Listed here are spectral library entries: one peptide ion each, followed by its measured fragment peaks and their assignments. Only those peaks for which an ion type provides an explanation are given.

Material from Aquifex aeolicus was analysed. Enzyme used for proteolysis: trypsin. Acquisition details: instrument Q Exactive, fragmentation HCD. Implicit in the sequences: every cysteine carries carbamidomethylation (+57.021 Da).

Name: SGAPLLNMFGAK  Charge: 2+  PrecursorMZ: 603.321
169.097[8%](AP internal) 183.149[65%](PL-CO internal) 200.140[4%](y2-H2O) 201.122[13%](y2-NH3) 211.144[34%](PL internal)
216.097[16%](b3) 218.150[5%](y2) 228.134[6%](LN internal) 275.171[12%](y3) 295.136[4%](b4-H2O)
313.150[5%](b4) 324.228[8%](PLL internal) 422.238[17%](y4) 426.236[6%](b5) 495.775[97%](y9 2+)
553.281[11%](y5) 667.323[44%](y6) 780.407[100%](y7) 893.490[51%](y8) 973.518[5%](y9-NH3)
990.542[61%](y9)
Confidence in the match: almost certain

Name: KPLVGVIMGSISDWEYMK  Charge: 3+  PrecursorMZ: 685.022
159.091[15%](W immonium) 211.144[18%](b4-NH3 2+) 240.134[11%](GSI-H2O internal) 258.143[11%](GSI internal) 278.153[14%](y2)
438.309[12%](b4) 441.215[23%](y3) 466.303[10%](PLVGV internal) 518.188[11%](SDWE internal) 570.262[14%](y4)
594.396[50%](b6) 707.481[69%](b7) 756.336[35%](y5) 838.524[9%](b8) 895.541[14%](b9)
958.396[100%](y7) 964.563[25%](b10-H2O) 982.575[35%](b10) 1071.487[16%](y8) 1215.529[33%](y10)
Confidence in the match: almost certain

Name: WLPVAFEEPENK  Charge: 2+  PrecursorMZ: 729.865
159.092[15%](W immonium) 261.156[22%](y2) 268.164[33%](PVA internal) 272.176[100%](a2) 300.171[24%](b2)
487.251[62%](y4) 544.275[11%](PVAFE internal) 580.286[44%](y10 2+) 598.289[8%](y5-H2O) 616.293[22%](y5)
673.319[19%](PVAFEE internal) 745.333[18%](y6) 892.404[38%](y7) 963.440[100%](y8) 1062.515[24%](y9)
1159.563[96%](y10)
Confidence in the match: almost certain

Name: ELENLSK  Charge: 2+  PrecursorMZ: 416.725
215.139[74%](a2) 216.135[17%](y2-H2O) 225.124[47%](b2-H2O) 234.145[100%](y2) 243.134[20%](b2)
347.229[84%](y3) 354.167[14%](b3-H2O) 357.176[8%](LEN internal) 444.245[16%](y4-NH3) 461.272[56%](y4)
468.209[9%](b4-H2O) 572.303[53%](y5-H2O) 590.314[99%](y5)
Confidence in the match: almost certain

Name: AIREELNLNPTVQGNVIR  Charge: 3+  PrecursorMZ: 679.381
171.113[10%](PT-CO internal) 175.118[11%](y1) 181.097[9%](PT-H2O internal) 199.107[13%](PT internal) 215.139[17%](EL-CO internal)
228.134[20%](LN internal) 243.133[9%](EL internal) 413.722[9%](b7 2+) 470.266[10%](b4) 492.288[43%](y9 2+)
558.335[36%](y5) 686.394[68%](y6) 712.405[16%](b6) 785.461[44%](y7) 826.441[89%](b7)
886.511[27%](y8) 911.536[12%](a8) 939.521[40%](b8) 965.548[15%](y9-H2O) 983.559[100%](y9)
1053.571[85%](b9) 1097.609[14%](y10)
Confidence in the match: almost certain